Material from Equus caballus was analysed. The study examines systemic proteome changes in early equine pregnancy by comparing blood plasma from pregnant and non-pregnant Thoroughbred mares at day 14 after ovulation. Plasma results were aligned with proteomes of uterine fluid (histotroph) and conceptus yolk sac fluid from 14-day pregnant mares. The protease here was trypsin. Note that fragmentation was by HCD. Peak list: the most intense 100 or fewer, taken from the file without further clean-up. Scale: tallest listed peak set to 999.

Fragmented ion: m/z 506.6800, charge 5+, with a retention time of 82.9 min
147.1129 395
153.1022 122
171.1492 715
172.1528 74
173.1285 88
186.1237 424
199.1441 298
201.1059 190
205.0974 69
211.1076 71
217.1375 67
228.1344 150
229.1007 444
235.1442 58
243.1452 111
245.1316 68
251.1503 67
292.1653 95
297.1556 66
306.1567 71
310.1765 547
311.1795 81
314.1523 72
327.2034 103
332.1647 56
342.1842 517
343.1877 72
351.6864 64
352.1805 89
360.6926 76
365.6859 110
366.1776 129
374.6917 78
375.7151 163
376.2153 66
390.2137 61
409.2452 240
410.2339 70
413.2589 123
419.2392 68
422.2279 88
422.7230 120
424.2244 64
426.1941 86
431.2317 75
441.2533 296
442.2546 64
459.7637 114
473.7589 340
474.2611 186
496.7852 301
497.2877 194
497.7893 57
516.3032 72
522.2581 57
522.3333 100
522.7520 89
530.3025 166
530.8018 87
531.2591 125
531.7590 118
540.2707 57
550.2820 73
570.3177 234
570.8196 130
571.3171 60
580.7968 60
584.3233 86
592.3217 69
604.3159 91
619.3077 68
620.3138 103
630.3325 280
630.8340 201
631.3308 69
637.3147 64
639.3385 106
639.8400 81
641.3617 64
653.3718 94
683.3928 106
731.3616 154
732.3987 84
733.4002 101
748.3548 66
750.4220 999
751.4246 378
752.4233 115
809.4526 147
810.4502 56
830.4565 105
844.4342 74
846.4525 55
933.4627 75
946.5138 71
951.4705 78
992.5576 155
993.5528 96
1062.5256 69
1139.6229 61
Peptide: VVQGKEPAHLMSLFGGKPMIVYK
Conf.: 99%
Formula: C117H189N29O29S2; Monoisotopic mass: 2528.3647 Da; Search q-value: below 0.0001; Species: Equus caballus; Neutral mass: 2528.364 Da; Stretches of unproven order: G4-E6, P7-A8, M11-S12, G15-K17
Ions assigned: 147.1129 y1, 171.1492 a2, 172.1528 a2 isotope, 186.1237 internal GK, 199.1441 b2, 201.1059 internal PM-CO, 205.0974 internal FG, 217.1375 internal LM-CO, 228.1344 internal VQ, 229.1007 internal PM, 243.1452 internal GGK, 245.1316 internal LM, 251.1503 internal HL, 292.1653 y2-H2O, 306.1567 internal PAH, 310.1765 y2, 311.1795 y2 isotope, 314.1523 internal LMS-H2O, 327.2034 b3, 332.1647 internal LMS, 342.1842 internal PMI, 343.1877 internal PMI isotope, 375.7151 y6++, 376.2153 y6++ isotope, 390.2137 internal FGGK, 409.2452 y3, 419.2392 internal PAHL, 441.2533 internal PMIV, 442.2546 internal PMIV isotope, 459.7637 y8-NH3++, 473.7589 b9++, 474.2611 b9++ isotope, 496.7852 y9++, 497.2877 y9++ isotope, 497.7893 y9++ 2nd isotope, 522.3333 y4, 530.3025 b10++, 530.8018 b10++ isotope, 550.2820 internal PAHLM, 570.3177 y10++, 570.8196 y10++ isotope, 571.3171 y10++ 2nd isotope, 604.3159 internal PMIVY, 637.3147 internal PAHLMS, 639.3385 b12++, 639.8400 b12++ isotope, 641.3617 b6, 653.3718 y5, 733.4002 y6-NH3, 750.4220 y6, 751.4246 y6 isotope, 752.4233 y6 2nd isotope, 809.4526 b8, 810.4502 b8 isotope, 946.5138 b9, 992.5576 y9, 993.5528 y9 isotope, 1139.6229 y10